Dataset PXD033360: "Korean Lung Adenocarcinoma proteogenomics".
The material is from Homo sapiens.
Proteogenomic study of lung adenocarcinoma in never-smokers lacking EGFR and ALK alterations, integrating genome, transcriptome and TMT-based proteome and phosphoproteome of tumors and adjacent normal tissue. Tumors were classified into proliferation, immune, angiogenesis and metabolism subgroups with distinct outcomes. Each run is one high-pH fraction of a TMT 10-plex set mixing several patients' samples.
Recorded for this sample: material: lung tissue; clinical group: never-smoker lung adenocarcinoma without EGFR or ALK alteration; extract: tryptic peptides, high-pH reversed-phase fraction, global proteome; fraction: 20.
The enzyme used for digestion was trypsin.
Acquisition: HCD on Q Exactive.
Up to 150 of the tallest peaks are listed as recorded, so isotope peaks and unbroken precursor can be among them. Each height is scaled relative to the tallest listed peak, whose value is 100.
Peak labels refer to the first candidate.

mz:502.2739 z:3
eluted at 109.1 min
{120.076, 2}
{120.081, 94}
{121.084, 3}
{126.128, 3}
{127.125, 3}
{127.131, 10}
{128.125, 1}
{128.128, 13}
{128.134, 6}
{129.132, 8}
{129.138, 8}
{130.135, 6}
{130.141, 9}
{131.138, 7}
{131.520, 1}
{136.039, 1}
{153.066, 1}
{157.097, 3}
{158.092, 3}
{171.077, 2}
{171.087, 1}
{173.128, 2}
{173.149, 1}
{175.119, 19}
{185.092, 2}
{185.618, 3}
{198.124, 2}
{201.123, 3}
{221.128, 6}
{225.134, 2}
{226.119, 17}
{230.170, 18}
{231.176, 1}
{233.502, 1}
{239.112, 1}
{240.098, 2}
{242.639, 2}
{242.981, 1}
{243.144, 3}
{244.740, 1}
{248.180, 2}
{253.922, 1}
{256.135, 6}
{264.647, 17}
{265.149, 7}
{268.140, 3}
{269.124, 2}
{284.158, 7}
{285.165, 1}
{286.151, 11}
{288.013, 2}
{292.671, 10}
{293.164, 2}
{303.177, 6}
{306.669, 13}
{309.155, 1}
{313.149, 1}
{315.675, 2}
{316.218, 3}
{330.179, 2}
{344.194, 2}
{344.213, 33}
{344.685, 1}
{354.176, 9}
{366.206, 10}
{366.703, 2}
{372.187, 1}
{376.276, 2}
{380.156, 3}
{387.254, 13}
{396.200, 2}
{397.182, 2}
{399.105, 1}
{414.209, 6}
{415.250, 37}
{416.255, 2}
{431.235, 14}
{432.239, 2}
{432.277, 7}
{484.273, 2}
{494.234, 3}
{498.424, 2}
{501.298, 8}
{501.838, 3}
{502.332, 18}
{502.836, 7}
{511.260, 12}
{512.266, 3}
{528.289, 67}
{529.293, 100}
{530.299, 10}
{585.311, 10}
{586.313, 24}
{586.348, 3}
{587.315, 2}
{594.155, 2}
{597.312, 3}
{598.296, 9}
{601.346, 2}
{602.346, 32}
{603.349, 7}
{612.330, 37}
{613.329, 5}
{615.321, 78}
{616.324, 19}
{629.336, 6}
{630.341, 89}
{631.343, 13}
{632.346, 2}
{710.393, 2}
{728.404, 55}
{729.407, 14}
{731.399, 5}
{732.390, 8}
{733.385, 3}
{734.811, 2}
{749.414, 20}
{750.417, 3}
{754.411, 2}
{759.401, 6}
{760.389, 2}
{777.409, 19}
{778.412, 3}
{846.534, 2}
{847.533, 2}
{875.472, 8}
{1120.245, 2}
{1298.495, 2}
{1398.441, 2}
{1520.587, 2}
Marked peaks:
175.119  y1
303.177  y2
431.235  y3
528.289  y4
264.647  y4++
615.321  y5
728.404  y6
875.472  y7
344.213  b1
415.250  b2
529.293  b3
630.341  b4
777.409  b5
158.092  y1-NH3
285.165  y2-H2O
286.151  y2-NH3
414.209  y3-NH3
511.260  y4-NH3
256.135  y4-NH3++
597.312  y5-H2O
598.296  y5-NH3
710.393  y6-H2O
612.330  b4-H2O
759.401  b5-H2O
760.389  b5-NH3
316.218  a1
387.254  a2
602.346  a4
749.414  a5
157.097  int(SP-CO)
173.128  int(IS-CO)
185.092  int(SP)
198.124  int(PQ-CO)
201.123  int(IS)
226.119  int(PQ)
313.149  int(SPQ)
354.176  int(PQQ)
120.081  imm F
230.170  cleaved tag
126.128  reporter ion
127.125  reporter ion
127.131  reporter ion
128.125  reporter ion
128.128  reporter ion
128.134  reporter ion
129.132  reporter ion
129.138  reporter ion
130.135  reporter ion
130.141  reporter ion
131.138  reporter ion
121.084  imm F iso1
231.176  cleaved tag iso1
265.149  y4++ iso1
416.255  b2 iso1
432.239  y3 iso1
512.266  y4-NH3 iso1
530.299  b3 iso1
603.349  a4 iso1
613.329  b4-H2O iso1
616.324  y5 iso1
631.343  b4 iso1
632.346  b4 iso2
729.407  y6 iso1
750.417  a5 iso1
778.412  b5 iso1
Shortlist:
1) [+229.1629]-NANTFISPQQR (confidence 99%)
Modified residues: a TMT 6/10/11-plex tag on the N-terminus
Precursor mass error: +0.1 ppm
Cleavages seen: 10 of 10
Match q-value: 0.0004
Protein's organism: Homo sapiens
Precursor neutral mass: 1503.800 Da